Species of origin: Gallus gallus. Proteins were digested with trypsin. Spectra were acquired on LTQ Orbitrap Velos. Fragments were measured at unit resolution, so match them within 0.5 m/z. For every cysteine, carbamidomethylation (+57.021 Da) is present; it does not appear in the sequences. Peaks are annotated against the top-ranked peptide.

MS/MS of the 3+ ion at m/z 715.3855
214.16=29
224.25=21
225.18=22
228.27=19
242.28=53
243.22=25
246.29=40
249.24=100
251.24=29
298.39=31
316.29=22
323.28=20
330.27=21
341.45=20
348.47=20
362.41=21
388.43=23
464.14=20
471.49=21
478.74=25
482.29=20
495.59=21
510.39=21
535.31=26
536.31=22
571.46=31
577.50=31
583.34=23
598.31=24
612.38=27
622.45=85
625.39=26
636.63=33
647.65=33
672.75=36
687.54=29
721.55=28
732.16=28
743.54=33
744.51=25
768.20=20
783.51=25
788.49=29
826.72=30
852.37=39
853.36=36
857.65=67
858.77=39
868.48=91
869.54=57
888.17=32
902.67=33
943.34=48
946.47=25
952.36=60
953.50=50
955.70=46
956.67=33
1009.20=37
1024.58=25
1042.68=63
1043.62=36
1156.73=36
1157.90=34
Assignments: y3 (388.43), y4 (535.31), y5 (622.45), y6 (721.55), y7 (868.48), y8 (955.70), y9 (1042.68), y9+++ (348.47), y10 (1156.73), y16++ (902.67), y17++ (952.36), y18+++ (672.75), b2 (242.28), b3 (341.45), b5 (571.46), b7 (743.54), b8 (857.65), b2-H2O (224.25), b3-H2O (323.28), b8 M+1 (858.77), y7 M+1 (869.54), y8 M+1 (956.67), y9 M+1 (1043.62)
Likeliest peptide: KLVETTANMNSSFVSFLKK (confidence 99%)
PTMs: none | Formula: C96H158N24O29S | Calculated monoisotopic mass: 2143.1347 Da | Intensity explained: 44% | Order taken from the database: E4-T5, T6-A7, L17-K19